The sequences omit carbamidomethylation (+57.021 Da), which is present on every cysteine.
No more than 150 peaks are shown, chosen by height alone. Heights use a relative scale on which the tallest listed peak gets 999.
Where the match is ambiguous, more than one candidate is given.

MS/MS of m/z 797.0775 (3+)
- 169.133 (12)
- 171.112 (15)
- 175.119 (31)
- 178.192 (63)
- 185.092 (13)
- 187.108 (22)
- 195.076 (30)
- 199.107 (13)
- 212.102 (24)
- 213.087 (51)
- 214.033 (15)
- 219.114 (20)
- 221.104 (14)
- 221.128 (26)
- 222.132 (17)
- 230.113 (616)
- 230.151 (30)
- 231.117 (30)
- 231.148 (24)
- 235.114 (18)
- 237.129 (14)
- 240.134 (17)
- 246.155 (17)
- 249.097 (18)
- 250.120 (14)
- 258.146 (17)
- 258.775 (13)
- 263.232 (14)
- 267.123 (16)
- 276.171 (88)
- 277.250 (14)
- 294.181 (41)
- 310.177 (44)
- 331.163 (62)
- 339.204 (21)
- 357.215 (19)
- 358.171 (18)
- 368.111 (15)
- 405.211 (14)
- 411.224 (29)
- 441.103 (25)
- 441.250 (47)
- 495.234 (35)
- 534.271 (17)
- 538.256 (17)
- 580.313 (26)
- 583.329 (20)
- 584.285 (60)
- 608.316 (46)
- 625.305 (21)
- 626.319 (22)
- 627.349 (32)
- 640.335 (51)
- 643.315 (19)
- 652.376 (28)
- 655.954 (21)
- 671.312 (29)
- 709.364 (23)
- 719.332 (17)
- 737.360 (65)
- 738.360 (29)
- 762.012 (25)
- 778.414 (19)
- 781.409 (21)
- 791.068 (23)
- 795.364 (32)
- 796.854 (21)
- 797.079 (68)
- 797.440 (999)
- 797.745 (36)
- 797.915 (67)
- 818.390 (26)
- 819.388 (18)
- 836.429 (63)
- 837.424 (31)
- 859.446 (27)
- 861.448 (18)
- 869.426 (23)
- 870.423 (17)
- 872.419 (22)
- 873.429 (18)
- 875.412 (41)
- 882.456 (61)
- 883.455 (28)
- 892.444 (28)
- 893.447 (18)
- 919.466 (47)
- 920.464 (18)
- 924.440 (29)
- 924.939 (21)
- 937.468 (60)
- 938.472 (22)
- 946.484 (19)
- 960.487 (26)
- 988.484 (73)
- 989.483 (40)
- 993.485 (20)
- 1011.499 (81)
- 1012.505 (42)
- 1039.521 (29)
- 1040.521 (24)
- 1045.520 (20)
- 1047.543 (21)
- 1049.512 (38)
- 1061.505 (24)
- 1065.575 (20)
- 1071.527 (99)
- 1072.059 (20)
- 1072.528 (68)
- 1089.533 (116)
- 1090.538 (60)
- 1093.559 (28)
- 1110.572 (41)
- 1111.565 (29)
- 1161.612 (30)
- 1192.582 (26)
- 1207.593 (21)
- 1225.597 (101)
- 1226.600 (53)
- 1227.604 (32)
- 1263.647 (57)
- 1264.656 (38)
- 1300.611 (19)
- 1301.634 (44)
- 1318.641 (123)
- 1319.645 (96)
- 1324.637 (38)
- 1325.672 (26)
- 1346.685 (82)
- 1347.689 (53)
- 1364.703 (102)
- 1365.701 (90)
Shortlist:
1) TQQHLEVTKVDVETELQTYK (prob. 99%)
Mods: none | Molecular formula: C104H169N27O37 | Intensity explained: 33% | Backbone bonds with an ion: 16 of 19 | Source protein: RUN and FYVE domain-containing protein 2 (RUFY2, Q8WXA3)
Explained peaks: y2 (310.177), y3 (411.224), y5 (652.376), y6 (781.409), y7 (882.456), y8 (1011.499), y9 (1110.572), y10 (1225.597), b2 (230.113), b3 (358.171), b4 (495.234), b5 (608.316), b6 (737.360), b7 (836.429), b8 (937.468), b9 (1065.575), b11²⁺ (640.335), b15²⁺ (869.426), y8-H2O (993.485), y9-NH3 (1093.559), y10-H2O (1207.593), y18-NH3²⁺ (1072.059), b2-H2O (212.102), b2-NH3 (213.087), b8-H2O (919.466), b9-H2O (1047.543), a6 (709.364), precursor-H2O³⁺ (791.068), precursor³⁺ (797.079), internal-TK (230.151), b2 13C (231.117), b6 13C (738.360), y7 13C (883.455), b8-H2O 13C (920.464), b8 13C (938.472), y8 13C (1012.505), y10 13C (1226.600), y10 13C2 (1227.604)

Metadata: The material is from Homo sapiens. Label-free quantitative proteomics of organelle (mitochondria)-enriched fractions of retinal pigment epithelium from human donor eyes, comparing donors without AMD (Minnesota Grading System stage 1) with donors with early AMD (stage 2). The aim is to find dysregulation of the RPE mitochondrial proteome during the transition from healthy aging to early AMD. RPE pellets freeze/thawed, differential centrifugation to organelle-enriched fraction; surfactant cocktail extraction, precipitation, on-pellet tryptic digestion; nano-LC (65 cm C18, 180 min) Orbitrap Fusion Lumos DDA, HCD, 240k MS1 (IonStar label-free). The sample: material: retinal pigment epithelium, organelle-enriched fraction; clinical group: early AMD (Minnesota Grading System stage 2). The proteins were cleaved with trypsin. The mass spectrometer used for acquisition was Orbitrap Fusion Lumos.